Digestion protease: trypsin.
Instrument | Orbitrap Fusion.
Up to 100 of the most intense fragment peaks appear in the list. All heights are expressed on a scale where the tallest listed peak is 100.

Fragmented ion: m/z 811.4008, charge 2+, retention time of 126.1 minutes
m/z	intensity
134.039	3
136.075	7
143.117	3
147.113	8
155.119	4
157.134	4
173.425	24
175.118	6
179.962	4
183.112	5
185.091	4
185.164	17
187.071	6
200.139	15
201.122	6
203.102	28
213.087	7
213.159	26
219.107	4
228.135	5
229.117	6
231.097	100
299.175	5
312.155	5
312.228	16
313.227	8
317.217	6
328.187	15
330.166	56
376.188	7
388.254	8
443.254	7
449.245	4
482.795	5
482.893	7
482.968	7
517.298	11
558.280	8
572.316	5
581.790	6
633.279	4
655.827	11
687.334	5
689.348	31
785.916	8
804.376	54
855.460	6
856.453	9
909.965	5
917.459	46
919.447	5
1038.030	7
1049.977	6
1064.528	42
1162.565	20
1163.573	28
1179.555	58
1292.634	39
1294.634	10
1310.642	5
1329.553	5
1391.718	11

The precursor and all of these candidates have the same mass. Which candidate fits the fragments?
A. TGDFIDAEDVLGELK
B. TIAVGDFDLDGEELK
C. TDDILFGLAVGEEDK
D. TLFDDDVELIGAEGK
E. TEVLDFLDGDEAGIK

TEVLDFLDGDEAGIK, candidate E. Matched b and y ions stand at 1 for A, 1 for B, 4 for C, 1 for D and 15 for E.

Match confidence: 99%
Fragment matches: 231.097 b2, 1179.555 y11, 330.166 b3, 804.376 y8, 917.459 y9, 1064.528 y10, 1292.634 y12, 689.348 y7, 203.102 a2, 213.159 int VL, 185.164 int VL-CO, 328.187 int VLD, 517.298 y5, 1391.718 y13, 558.280 b5, 147.113 y1, 388.254 y4, 213.087 b2-H2O, 376.188 int LDF, 443.254 b4, 229.117 int EV, 317.217 y3, 201.122 int EV-CO, 687.334 b6-H2O, 312.155 b3-H2O